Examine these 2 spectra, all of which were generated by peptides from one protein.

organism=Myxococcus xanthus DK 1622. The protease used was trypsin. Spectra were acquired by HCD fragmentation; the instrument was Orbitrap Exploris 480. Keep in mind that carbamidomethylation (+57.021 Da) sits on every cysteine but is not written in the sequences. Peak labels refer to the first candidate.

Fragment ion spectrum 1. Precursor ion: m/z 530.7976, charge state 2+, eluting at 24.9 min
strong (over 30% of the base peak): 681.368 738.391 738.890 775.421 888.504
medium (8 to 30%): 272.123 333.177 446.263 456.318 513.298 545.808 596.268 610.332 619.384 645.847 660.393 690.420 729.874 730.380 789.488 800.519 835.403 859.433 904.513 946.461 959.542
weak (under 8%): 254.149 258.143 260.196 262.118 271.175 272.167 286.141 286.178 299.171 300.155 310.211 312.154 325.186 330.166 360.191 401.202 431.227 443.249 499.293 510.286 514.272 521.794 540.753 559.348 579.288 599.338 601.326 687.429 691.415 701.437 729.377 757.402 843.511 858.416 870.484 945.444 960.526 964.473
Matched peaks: {"y3": 333.177, "y4": 446.263, "y5": 559.348, "y6": 660.393, "y7": 775.421, "y8": 888.504, "y9": 959.542, "b3": 286.178, "b4": 401.202, "y2-18": 258.143, "y7-18": 757.402, "p-18^2": 521.794, "int(ALD)": 300.155, "int(LDT-18)": 312.154, "int(LDT)": 330.166, "int(LDTL)": 443.249}
Peptide: TALDTLIGEK
Posterior probability: 99%

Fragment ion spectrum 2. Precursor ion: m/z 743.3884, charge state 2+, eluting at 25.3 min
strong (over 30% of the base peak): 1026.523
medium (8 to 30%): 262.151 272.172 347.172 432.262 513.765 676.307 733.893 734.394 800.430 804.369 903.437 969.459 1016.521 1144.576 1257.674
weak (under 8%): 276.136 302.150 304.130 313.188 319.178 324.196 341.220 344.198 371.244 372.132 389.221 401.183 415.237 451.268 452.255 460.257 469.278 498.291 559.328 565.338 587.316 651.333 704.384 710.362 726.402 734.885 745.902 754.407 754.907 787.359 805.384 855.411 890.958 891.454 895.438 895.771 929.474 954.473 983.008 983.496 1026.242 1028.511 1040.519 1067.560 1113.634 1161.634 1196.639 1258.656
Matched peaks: {"y3": 371.244, "y5": 587.316, "y8": 800.430, "y9": 929.474, "y10": 1026.523, "y10^2": 513.765, "y12": 1196.639, "b4": 347.172, "b5": 460.257, "a4": 319.178, "a5": 432.262, "p-18^2": 734.394, "p-17^2": 734.885, "int(AFG)": 276.136, "int(AFGL)": 389.221, "int(FGLP)": 415.237}
Peptide: AAFGLPEGGVSEPVR
Posterior probability: 99%

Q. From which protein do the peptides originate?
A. Peptidylprolyl cis-trans isomerase (MXAN_0468, Q1DF35).

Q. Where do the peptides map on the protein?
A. TALDTLIGEK (74-83), AAFGLPEGGVSEPVR (253-267).

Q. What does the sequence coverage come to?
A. 8% of the protein: 25 of 325 residues.